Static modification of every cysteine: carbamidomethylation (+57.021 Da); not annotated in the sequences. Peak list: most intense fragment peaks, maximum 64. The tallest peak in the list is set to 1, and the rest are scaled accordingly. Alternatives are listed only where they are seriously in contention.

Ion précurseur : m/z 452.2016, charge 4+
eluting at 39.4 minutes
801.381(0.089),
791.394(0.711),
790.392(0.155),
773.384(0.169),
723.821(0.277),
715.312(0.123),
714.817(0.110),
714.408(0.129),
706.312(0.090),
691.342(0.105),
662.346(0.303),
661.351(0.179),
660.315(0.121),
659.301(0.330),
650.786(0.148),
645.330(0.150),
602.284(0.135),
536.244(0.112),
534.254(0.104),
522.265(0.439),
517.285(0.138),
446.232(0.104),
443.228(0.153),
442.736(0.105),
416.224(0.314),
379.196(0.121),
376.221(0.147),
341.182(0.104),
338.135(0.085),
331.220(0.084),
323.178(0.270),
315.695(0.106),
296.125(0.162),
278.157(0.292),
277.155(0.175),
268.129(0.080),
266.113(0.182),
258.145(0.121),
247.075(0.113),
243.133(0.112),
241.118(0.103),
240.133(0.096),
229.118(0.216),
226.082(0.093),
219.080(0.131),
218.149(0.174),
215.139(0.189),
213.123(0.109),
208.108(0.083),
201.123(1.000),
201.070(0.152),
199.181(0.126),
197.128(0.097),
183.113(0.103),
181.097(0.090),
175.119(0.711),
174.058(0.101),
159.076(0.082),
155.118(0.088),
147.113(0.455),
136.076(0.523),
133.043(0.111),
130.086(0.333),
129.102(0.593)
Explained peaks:
  133.043 immonium C(cam)
  175.119 y1
  219.080 a2
  247.075 b2
  331.220 y2
  341.182 internal-PDK
  416.224 y6++
  522.265 y8++
  602.284 y9++
  650.786 y10-NH3++
  659.301 y10++
  714.817 y11-H2O++
  715.312 y11-NH3++
  723.821 y11++
Peptide: MDLENCPDKENERR
Chance of being right: 0.99
Mods: only the fixed ones
Monoisotopic mass: 1804.7832 Da
Precursor error: -3.3 ppm
Matched intensity: 25%
Bonds covered: 8 of 13
Precursor neutral mass: 1804.777 Da

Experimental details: Biological source: Mus musculus. Sample conditions: material: whole brain lysate immunoprecipitate; treatment: anti-Gαo IP, GTPγS; dose: 100 µM nucleotide; extract: gel plug in-gel tryptic digest. Proteins were subjected to digestion with trypsin. The spectra come from Q Exactive Plus, and fragmentation was by HCD.